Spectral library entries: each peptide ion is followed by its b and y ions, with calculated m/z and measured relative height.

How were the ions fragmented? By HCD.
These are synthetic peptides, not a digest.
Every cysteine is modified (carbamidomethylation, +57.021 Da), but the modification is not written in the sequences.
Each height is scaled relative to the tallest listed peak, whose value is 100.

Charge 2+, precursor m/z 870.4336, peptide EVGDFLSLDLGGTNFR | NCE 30
175.119  9 = y1
229.118  5 = b2
401.167  10 = b4
548.235  8 = b5
594.299  12 = y5
651.321  37 = y6
661.319  7 = b6
764.405  38 = y7
861.435  7 = b8
879.432  52 = y8
992.516  39 = y9
1079.548  100 = y10
1192.632  38 = y11
1339.700  12 = y12
1454.727  6 = y13
1511.749  14 = y14

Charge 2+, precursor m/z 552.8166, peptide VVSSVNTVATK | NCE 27
147.113  5 = y1
199.144  37 = b2
248.160  2 = y2
286.176  4 = b3
319.198  3 = y3
366.716  1 = y7²⁺
373.208  2 = b4
418.266  1 = y4
453.748  4 = y9²⁺
503.282  4 = y10²⁺
519.314  2 = y5
586.320  1 = b6
633.357  10 = y6
732.425  6 = y7
819.457  10 = y8
906.489  100 = y9
1005.557  5 = y10

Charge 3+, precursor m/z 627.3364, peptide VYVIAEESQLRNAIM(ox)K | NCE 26
147.113  2 = y1
263.139  47 = b2
294.148  4 = y2
362.207  18 = b3
407.232  1 = y3
475.292  3 = b4
538.798  2 = y9²⁺
592.312  1 = y5
603.319  5 = y10²⁺
667.840  16 = y11²⁺
675.371  1 = b6
703.359  64 = y12²⁺
748.413  1 = y6
759.901  78 = y13²⁺
809.435  100 = y14²⁺
890.967  15 = y15²⁺
1076.588  1 = y9

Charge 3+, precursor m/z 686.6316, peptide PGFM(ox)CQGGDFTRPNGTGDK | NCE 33
147.113  66 = y1
155.081  100 = b2
262.140  28 = y2
302.150  48 = b3
319.161  28 = y3
420.209  9 = y4
449.185  39 = b4
473.241  11 = y9²⁺
477.230  14 = y5
546.775  75 = y10²⁺
591.273  18 = y6
604.289  13 = y11²⁺
632.799  16 = y12²⁺
661.310  77 = y13²⁺
688.326  49 = y7
725.339  28 = y14²⁺
737.275  17 = b6
805.355  90 = y15²⁺
870.367  14 = b16²⁺
878.872  26 = y16²⁺
945.475  36 = y9
956.391  27 = b18²⁺
966.344  17 = b9
980.917  32 = y18²⁺
1092.543  18 = y10
1321.613  27 = y13

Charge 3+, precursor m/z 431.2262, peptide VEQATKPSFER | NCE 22
175.119  2 = y1
226.119  1 = y3²⁺
229.118  34 = b2
304.162  1 = y2
318.161  8 = y5²⁺
329.182  1 = b6²⁺
357.177  4 = b3
377.708  1 = b7²⁺
382.208  5 = y6²⁺
428.214  1 = b4
432.732  7 = y7²⁺
451.230  1 = y3
468.251  32 = y8²⁺
529.262  1 = b5
532.280  100 = y9²⁺
538.262  2 = y4
596.801  54 = y10²⁺
635.315  22 = y5
657.357  1 = b6
763.410  2 = y6
864.457  3 = y7
935.495  1 = y8